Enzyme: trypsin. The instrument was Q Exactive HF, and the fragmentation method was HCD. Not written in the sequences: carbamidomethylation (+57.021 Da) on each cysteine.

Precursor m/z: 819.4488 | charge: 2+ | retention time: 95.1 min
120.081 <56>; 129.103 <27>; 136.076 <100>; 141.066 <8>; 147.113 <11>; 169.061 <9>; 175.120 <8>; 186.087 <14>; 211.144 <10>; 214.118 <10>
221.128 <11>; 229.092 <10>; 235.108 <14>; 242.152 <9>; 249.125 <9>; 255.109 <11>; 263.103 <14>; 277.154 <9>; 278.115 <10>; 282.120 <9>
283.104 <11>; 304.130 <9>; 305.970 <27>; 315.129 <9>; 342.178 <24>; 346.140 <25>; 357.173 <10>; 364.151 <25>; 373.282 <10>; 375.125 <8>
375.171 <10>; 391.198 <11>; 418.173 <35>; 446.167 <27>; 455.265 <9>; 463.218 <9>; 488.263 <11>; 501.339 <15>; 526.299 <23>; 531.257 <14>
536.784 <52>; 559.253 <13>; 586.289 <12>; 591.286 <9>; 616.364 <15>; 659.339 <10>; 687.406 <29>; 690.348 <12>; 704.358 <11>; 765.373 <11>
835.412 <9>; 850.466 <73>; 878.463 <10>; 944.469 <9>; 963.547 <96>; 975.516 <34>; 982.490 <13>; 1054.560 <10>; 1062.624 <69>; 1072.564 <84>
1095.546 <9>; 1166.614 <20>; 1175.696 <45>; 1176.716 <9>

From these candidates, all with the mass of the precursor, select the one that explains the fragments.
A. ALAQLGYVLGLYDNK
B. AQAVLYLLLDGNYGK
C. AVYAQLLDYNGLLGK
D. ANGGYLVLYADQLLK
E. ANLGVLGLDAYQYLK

Option D, ANGGYLVLYADQLLK. Matching the b and y ions to the spectrum gives 1 for A, 1 for B, 1 for C, 10 for D and 3 for E.

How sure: 0.98
What each peak is: {"y1-H2O": 129.103, "imm Y": 136.076, "y1": 147.113, "b2-NH3": 169.061, "b2": 186.087, "internal NGG": 229.092, "internal YA": 235.108, "internal YL": 277.154, "internal GGY": 278.115, "b4-H2O": 282.120, "b4-NH3": 283.104, "internal ADQ": 315.129, "internal DQL": 357.173, "y3": 373.282, "internal GGYL": 391.198, "b5-NH3": 446.167, "internal LYAD": 463.218, "y4": 501.339, "b6-NH3": 559.253, "y5": 616.364, "y6": 687.406, "y7": 850.466, "y8": 963.547, "y9": 1062.624, "y10": 1175.696}